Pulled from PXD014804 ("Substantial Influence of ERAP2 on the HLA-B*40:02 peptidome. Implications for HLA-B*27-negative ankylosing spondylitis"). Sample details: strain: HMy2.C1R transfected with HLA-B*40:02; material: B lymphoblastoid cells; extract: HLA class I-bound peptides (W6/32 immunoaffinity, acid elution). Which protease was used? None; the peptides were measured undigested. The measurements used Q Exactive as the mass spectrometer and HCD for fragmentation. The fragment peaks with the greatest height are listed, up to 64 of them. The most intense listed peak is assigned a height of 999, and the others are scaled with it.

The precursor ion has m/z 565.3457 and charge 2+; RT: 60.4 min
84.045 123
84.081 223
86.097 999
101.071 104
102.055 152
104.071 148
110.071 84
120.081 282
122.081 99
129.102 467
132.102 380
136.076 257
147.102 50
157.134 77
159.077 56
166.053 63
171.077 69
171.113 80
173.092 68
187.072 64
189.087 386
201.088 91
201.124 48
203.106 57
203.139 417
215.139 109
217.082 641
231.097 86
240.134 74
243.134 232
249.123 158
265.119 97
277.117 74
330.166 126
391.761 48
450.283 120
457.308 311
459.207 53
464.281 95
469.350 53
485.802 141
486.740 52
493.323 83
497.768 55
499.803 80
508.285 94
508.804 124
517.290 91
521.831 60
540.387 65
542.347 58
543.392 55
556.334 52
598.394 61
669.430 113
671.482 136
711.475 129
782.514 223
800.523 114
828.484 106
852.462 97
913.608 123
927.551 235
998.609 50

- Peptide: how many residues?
  10 residues in total.

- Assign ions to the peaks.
  y1 +I 132.102
y2 +A 203.139
y5 +KLV 543.392
y6 +K 671.482
y7 +E 800.523
y8 +L 913.608
y8²⁺ 457.308
y9²⁺ +E 521.831
b2 +SE 217.082
b3 +L 330.166
b4 +E 459.207
b7 +KKL 828.484
b8 +V 927.551
b8²⁺ 464.281
b9²⁺ +A 499.803
y7-H2O 782.514
y7-H2O²⁺ 391.761
a2 189.087
VA internal 171.113
EL-CO internal 215.139
EL internal 243.134
KKLV internal 469.350
imm(E-H2O) 84.045
imm(K-NH3) 84.081
imm(L/I) 86.097
imm(E) 102.055

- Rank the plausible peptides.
  SELEKKLVAI
Confidence: near certain
Other possibilities: none

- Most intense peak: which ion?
  The ion at m/z 86.097 is imm(L/I), corresponding to the immonium ion of leucine or isoleucine.

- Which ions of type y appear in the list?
  y1, y2, y5, y6, y7, y8 and y9.